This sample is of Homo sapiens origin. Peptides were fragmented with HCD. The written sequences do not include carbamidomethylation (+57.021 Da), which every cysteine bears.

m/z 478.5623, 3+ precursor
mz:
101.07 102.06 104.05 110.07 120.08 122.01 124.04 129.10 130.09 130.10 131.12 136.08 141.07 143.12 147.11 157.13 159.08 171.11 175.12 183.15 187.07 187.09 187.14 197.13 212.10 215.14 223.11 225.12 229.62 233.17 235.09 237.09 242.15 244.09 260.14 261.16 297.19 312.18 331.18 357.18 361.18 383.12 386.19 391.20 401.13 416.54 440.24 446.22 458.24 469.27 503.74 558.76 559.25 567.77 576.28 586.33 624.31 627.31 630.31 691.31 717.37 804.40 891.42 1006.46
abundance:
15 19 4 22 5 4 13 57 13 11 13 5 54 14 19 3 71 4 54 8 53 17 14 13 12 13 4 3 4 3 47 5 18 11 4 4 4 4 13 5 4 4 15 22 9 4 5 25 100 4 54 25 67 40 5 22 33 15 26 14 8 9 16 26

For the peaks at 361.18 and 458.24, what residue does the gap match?
The gap is 97.06, which matches proline (P), residue mass 97.05.

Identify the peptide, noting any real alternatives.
{"GEIQDSSMKPADR": 0.99}

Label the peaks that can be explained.
175.12: y1 | 361.18: y3 | 458.24: y4 | 229.62: y4^2+ | 586.33: y5 | 717.37: y6 | 804.40: y7 | 446.22: y8^2+ | 1006.46: y9 | 503.74: y9^2+ | 567.77: y10^2+ | 624.31: y11^2+ | 416.54: y11^3+ | 187.07: b2 | 558.76: y10-H2O^2+ | 559.25: y10-NH3^2+ | 159.08: a2 | 242.15: int(IQ) | 244.09: int(QD) | 260.14: int(MK) | 297.19: int(KPA) | 357.18: int(IQD) | 101.07: Q immonium | 102.06: E immonium | 104.05: M immonium